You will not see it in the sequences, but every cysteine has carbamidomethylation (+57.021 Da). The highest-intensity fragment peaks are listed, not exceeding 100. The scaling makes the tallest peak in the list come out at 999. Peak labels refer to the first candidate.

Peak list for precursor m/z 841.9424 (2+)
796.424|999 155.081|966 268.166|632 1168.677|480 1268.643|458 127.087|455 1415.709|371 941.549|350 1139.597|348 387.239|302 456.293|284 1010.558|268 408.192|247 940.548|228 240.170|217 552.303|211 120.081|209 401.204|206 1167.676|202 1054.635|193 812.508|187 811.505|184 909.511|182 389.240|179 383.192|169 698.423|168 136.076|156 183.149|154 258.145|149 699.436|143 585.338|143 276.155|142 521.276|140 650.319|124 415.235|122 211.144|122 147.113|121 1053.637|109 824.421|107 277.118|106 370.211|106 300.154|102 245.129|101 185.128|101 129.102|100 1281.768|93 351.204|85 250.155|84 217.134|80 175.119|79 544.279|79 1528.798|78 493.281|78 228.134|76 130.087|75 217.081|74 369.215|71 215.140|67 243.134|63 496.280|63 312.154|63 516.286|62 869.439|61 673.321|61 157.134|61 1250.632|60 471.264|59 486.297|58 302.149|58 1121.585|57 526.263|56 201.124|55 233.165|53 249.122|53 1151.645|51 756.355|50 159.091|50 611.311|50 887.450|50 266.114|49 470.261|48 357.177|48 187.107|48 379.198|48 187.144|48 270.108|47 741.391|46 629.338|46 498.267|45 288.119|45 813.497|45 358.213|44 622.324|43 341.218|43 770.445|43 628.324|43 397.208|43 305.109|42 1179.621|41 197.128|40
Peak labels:
* 147.113 = y1 +K
* 276.155 = y2 +E
* 389.240 = y3 +I
* 552.303 = y4 +Y
* 796.424 = y6 +PF
* 909.511 = y7 +L
* 1010.558 = y8 +T
* 1139.597 = y9 +E
* 1268.643 = y10 +E
* 1415.709 = y11 +F
* 1528.798 = y12 +L
* 155.081 = b2 +GP
* 268.166 = b3 +L
* 415.235 = b4 +F
* 544.279 = b5 +E
* 673.321 = b6 +E
* 887.450 = b8 +TL
* 129.102 = y1-H2O
* 130.087 = y1-NH3
* 258.145 = y2-H2O
* 1121.585 = y9-H2O
* 1250.632 = y10-H2O
* 250.155 = b3-H2O
* 526.263 = b5-H2O
* 756.355 = b7-H2O
* 869.439 = b8-H2O
* 127.087 = a2
* 240.170 = a3
* 387.239 = a4
* 183.149 = int. PL-CO
* 187.144 = int. TL-CO
* 197.128 = int. TL-H2O
* 211.144 = int. PL
* 215.140 = int. TL
* 217.134 = int. PF-CO
* 243.134 = int. IE
* 245.129 = int. PF
* 249.122 = int. FE-CO
* 277.118 = int. FE
* 358.213 = int. PLF
* 408.192 = int. PFY
* 521.276 = int. LPFY
* 650.319 = int. PFYIE
* 120.081 = immonium F
* 136.076 = immonium Y
Possible sequences: {"GPLFEETLPFYIEK": 0.90}
Formula: C82H119N15O23
Theoretical neutral mass: 1681.8603 Da
Mass error: +5.9 ppm
Explained intensity: 61%
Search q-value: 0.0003

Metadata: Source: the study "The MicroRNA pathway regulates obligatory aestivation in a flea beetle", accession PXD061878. Source species: Psylliodes chrysocephalus. Experimental condition: material: whole body, adult females (pool of 4). Protease used: trypsin. Instrument: Q Exactive; fragmentation: HCD.